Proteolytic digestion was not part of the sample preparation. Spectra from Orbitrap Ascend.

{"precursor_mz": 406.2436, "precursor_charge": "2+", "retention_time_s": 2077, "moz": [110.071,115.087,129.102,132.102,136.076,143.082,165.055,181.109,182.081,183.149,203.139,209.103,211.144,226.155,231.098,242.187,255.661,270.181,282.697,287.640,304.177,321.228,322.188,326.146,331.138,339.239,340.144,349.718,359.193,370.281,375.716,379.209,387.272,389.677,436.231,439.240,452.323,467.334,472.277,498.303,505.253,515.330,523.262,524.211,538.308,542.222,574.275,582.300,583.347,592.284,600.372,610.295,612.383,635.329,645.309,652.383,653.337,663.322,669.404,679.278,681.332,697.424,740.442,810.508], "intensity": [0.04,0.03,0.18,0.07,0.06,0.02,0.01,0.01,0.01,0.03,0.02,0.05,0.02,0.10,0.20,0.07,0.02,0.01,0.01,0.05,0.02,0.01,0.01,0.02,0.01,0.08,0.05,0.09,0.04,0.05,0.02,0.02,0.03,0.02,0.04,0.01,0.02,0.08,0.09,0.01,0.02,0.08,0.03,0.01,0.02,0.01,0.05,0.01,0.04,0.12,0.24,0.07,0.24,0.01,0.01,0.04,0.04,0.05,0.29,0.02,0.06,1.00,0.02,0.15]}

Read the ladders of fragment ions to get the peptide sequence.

The precursor's neutral mass is 810.473 Da, given m/z 406.2436 and charge 2+.

y ladder, read from the C-terminal end, beginning with water plus a proton (19.018):
y1 132.102: +113.084 = L/I
y3 387.272: +255.170 = a gap (could be R + V, in either order)
y4 515.330: +128.058 = Q
y5 612.383: +97.053 = P
y6 669.404: +57.021 = G
y7 740.442: +71.038 = A
Delta mass, final y ion to intact peptide (MH+): 71.04 = A

These singly charged ions give only part of the sequence: AAGPQ<gap 255.170>L. I and L are not distinguished.

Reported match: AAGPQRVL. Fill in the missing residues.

RV accounts for the 255.170 gap (calc. 255.170).
The peptide's calculated mass is 810.471 Da.

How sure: near certain
Fragment annotation: y1 +L at 132.102, y3 +RV at 387.272, y4 +Q at 515.330, y5 +P at 612.383, y6 +G at 669.404, y7 +A at 740.442, b2 +AA at 143.082, y4-NH3 at 498.303, y6-NH3 at 652.383, a2 at 115.087
Probable second peptide in the scan: HALGGSSAL/2 at m/z 406.72, with y2 at 203.139, b2 at 209.103, b3 at 322.188, b4 at 379.209, b5 at 436.231, b6 at 523.262, b7 at 610.295, b8 at 681.332